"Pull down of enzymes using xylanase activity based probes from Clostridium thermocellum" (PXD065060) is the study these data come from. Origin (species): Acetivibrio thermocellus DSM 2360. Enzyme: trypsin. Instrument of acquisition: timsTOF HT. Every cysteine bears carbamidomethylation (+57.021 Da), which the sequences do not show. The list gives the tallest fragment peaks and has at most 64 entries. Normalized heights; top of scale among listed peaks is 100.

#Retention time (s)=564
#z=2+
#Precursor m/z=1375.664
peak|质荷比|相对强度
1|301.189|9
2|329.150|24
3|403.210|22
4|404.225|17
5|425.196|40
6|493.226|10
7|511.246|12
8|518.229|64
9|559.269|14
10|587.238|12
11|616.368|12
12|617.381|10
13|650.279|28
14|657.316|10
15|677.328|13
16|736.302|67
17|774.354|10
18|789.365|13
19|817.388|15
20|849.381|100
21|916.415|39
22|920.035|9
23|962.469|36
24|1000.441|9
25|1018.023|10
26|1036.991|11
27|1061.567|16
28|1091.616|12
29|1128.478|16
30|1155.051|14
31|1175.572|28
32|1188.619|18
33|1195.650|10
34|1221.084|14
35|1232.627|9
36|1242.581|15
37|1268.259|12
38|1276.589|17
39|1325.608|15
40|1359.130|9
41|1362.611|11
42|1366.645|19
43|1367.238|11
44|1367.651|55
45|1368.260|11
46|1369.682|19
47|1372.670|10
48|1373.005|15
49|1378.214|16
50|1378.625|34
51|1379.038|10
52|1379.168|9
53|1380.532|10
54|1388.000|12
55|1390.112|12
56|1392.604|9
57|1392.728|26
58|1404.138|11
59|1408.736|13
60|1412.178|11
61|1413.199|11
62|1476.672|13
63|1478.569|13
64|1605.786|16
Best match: QAELSQMQTQISETNVILSMDNNR
Reliability: 0.90
PTMs: none | Formula: C111H188N34O43S2 | Explained intensity: 43% | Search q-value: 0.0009 | Source protein: Keratin, type II cytoskeletal 1 (KRT1, P04264) | Measured neutral mass: 2749.313 Da | Termini: one end was not made by the enzyme | Order taken from the database: Q1-E3, S5-Q6, M7-Q8, T9-Q10, I11-T14, N15-V16, S19-M20, N22-R24
Fragment assignments:
329.150 b3+
403.210 y3+
425.196 b4-NH3+
511.246 b5-H2O+
518.229 y4+
657.316 b6+
736.302 y6+
849.381 y7+
916.415 b8+
962.469 y8+
1000.441 b9-NH3+
1128.478 b10-NH3+
1155.051 y20++
1175.572 y10+
1366.645 p-H2O++
1605.786 y14+